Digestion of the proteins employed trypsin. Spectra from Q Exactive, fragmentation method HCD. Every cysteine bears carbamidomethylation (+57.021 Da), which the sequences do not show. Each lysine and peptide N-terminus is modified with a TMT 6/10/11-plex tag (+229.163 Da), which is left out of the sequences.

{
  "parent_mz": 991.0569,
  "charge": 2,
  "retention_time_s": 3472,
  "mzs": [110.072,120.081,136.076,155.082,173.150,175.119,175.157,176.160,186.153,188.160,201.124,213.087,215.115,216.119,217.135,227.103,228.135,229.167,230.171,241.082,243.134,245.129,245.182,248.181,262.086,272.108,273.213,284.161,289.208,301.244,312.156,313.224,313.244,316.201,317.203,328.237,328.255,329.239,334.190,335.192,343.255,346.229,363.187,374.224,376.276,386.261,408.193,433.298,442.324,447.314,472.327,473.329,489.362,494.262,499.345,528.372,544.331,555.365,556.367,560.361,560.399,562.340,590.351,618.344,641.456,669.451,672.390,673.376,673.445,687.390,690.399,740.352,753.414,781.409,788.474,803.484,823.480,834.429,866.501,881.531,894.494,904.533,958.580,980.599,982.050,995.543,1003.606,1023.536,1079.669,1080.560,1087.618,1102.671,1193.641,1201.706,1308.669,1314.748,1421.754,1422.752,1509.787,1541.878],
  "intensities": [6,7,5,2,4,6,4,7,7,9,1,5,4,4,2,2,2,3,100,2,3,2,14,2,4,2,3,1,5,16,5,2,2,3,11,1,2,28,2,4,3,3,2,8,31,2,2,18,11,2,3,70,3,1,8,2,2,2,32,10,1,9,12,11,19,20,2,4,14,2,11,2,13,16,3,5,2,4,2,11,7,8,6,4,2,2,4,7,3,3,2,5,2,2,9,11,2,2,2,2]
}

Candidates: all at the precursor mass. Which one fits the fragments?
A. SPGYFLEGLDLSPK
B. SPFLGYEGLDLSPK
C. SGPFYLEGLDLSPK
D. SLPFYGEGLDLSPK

(C)
The matched b and y ions number 15 for A, 14 for B, 17 for C and 14 for D.

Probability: 99%
What each peak is: imm. F at 120.081, imm. Y at 136.076, whole tag at 230.171, a1 at 289.208, b1 at 317.203, a2 at 346.229, b2 at 374.224, y1 at 376.276, internal PFY at 408.193, y2 at 473.329, y3 at 560.361, a4 at 590.351, b4 at 618.344, y10-18^2+ at 673.376, y4 at 673.445, a5 at 753.414, b5 at 781.409, y5 at 788.474, a6 at 866.501, b6 at 894.494, y7 at 958.580, precursor-18^2+ at 982.050, a7 at 995.543, b7 at 1023.536, b8 at 1080.560, y8 at 1087.618, b9 at 1193.641, b10 at 1308.669, b11 at 1421.754, b11 iso1 at 1422.752